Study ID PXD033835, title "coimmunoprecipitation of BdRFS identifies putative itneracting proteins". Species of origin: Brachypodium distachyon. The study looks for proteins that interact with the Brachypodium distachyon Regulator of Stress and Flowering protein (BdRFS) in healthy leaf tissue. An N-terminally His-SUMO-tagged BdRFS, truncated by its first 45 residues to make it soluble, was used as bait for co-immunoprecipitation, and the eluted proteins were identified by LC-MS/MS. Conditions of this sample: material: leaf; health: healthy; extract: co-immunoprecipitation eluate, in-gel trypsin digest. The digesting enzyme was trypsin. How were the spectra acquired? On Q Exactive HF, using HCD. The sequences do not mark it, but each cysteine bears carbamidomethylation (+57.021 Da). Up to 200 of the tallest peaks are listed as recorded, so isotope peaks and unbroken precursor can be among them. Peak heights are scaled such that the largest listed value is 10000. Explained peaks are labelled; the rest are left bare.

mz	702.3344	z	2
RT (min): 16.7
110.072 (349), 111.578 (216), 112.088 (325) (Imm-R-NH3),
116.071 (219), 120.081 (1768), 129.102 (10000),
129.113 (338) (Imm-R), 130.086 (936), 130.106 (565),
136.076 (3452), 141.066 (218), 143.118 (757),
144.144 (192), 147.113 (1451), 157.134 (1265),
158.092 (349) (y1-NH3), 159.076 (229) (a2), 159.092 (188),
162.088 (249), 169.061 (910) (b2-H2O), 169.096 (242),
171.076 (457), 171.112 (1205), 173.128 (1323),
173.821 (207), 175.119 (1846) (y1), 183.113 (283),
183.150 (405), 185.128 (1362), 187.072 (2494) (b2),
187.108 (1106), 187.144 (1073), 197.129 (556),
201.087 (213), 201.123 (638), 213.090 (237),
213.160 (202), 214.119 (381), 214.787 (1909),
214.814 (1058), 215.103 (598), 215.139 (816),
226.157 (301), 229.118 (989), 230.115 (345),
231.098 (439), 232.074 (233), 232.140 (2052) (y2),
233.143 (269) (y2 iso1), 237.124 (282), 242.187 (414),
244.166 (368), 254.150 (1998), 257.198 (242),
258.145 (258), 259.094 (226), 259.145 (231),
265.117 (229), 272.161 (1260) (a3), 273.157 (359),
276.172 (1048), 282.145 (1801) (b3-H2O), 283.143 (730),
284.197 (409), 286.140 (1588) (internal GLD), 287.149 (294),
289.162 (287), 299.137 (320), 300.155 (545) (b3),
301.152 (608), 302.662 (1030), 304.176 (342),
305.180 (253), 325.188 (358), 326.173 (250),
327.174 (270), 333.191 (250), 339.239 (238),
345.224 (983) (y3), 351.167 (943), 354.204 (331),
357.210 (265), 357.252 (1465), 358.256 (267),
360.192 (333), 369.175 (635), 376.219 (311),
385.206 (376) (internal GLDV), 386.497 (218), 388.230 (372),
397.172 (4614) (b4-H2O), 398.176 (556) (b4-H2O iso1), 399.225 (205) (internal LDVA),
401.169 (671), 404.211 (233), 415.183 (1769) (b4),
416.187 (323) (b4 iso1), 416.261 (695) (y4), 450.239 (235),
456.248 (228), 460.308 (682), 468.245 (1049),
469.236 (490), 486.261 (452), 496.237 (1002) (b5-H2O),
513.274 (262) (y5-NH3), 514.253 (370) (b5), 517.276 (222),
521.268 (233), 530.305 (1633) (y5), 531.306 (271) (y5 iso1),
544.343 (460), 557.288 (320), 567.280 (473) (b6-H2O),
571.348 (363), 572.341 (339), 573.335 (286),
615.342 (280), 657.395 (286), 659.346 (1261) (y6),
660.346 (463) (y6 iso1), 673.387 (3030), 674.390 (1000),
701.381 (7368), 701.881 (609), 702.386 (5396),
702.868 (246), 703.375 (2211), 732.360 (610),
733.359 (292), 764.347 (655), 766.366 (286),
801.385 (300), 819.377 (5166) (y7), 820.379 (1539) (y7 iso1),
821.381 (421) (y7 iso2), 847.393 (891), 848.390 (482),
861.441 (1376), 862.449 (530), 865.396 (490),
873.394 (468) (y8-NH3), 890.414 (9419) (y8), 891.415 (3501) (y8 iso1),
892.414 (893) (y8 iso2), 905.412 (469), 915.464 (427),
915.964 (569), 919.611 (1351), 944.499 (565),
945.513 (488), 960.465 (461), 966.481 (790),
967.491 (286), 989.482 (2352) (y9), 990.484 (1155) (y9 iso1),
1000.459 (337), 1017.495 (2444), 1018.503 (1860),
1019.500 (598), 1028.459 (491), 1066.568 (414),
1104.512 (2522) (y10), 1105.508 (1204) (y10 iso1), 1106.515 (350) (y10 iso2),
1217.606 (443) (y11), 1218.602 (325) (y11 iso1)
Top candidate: EGLDVACENALGR
Conf.: 99%
Modified residues: only the fixed ones; Elemental formula: C56H94N18O22S; Mass error: +2.3 ppm; Cleavages seen: 11 of 12; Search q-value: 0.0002; Order not fixed by the main ion series: E1-G2
Looks chimeric with: LASIGLDNTEVNR/2 at m/z 701.38, with b2 at 185.128, y2 at 289.162, y3 at 388.230, y4 at 517.276, y6 at 732.360, y7 at 847.393, y9 at 1017.495